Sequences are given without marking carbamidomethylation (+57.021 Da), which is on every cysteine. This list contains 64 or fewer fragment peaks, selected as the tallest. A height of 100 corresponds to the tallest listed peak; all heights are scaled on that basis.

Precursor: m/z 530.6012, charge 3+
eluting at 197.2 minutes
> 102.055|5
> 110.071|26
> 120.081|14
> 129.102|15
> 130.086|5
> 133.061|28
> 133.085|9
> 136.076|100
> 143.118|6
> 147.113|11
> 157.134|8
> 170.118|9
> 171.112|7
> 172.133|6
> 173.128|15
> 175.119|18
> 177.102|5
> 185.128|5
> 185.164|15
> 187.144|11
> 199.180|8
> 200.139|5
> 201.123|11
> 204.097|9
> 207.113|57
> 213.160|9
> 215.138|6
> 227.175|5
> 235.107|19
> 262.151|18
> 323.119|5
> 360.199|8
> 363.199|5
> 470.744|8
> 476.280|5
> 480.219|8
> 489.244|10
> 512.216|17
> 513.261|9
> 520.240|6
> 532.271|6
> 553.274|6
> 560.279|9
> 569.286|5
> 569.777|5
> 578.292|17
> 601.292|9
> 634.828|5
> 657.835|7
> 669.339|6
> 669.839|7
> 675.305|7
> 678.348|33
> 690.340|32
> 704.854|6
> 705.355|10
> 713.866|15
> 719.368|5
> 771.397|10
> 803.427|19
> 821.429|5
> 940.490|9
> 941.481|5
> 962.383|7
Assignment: YASINTHLGIEQ(deam)SR
Est. probability: 99%
Modified residues: deamidation on Q12 | Calculated monoisotopic mass: 1588.7845 Da | Precursor error: -1.7 ppm | Intensity explained: 59% | Residues whose order the peaks leave open: N5-T6, G9-I10, E11-Q12
Ions assigned: 175.119 (y1), 262.151 (y2), 520.240 (y4), 690.340 (y6), 803.427 (y7), 940.490 (y8), 470.744 (y8++), 578.292 (y10++), 634.828 (y11++), 678.348 (y12++), 713.866 (y13++), 235.107 (b2), 569.286 (y10-H2O++), 569.777 (y10-NH3++), 669.339 (y12-H2O++), 669.839 (y12-NH3++), 704.854 (y13-H2O++), 705.355 (y13-NH3++), 207.113 (a2), 143.118 (int(LG-CO)), 171.112 (int(LG)), 173.128 (int(SI-CO)), 201.123 (int(SI)), 102.055 (imm(E)), 110.071 (imm(H)), 136.076 (imm(Y))

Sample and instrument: Sample: Homo sapiens. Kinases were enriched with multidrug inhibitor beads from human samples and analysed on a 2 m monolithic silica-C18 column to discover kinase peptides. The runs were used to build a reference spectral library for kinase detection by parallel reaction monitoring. Recorded for this sample: extract: multidrug inhibitor bead kinase enrichment; method: 2 m monolithic silica-C18 column, Q Exactive. The digesting enzyme was trypsin. The method of fragmentation was HCD.